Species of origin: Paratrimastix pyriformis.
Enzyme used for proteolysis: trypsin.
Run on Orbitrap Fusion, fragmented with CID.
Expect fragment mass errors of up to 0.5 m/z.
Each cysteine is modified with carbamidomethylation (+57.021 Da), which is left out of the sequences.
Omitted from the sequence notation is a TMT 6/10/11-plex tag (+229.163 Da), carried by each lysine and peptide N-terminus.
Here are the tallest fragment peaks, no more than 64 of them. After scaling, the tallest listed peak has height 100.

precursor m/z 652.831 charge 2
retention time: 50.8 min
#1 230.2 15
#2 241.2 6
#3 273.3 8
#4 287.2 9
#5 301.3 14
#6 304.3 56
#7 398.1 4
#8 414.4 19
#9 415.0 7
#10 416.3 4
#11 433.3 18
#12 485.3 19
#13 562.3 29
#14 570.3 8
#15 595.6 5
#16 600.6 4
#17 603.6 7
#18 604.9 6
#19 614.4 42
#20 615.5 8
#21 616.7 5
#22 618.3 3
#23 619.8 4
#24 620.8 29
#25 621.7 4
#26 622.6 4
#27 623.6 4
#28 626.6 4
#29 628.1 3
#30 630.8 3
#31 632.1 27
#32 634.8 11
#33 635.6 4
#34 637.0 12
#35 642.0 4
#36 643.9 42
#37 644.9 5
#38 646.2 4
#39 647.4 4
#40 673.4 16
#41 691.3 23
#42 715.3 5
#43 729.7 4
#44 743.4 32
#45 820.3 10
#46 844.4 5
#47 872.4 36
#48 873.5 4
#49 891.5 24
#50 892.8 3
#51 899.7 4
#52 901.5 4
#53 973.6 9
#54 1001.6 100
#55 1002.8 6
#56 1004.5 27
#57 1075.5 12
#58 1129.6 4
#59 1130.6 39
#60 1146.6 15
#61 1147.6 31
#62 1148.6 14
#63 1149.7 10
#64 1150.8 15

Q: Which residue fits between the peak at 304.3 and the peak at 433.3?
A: They sit 129.0 apart, and that matches glutamate (E) (residue mass 129.0).

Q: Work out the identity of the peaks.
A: y2 +ER = 304.3; y3 +E = 433.3; y4 +E = 562.3; y5 +E = 691.3; y6 +E = 820.3; y7 +A = 891.5; y8 +L = 1004.5; b1 +A = 301.3; b2 +L = 414.4; b3 +A = 485.3; b4 +E = 614.4; b5 +E = 743.4; b6 +E = 872.4; b7 +E = 1001.6; b8 +E = 1130.6; y2-17 = 287.2; y3-17 = 416.3; y5-18 = 673.4; a1 = 273.3; a7 = 973.6; precursor-18(2+) = 643.9; b4 M+1 = 615.5; b7 M+1 = 1002.8

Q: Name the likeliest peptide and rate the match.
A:
1) ALAEEEEER [0.99]

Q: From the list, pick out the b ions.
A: b1, b2, b3, b4, b5, b6, b7 and b8.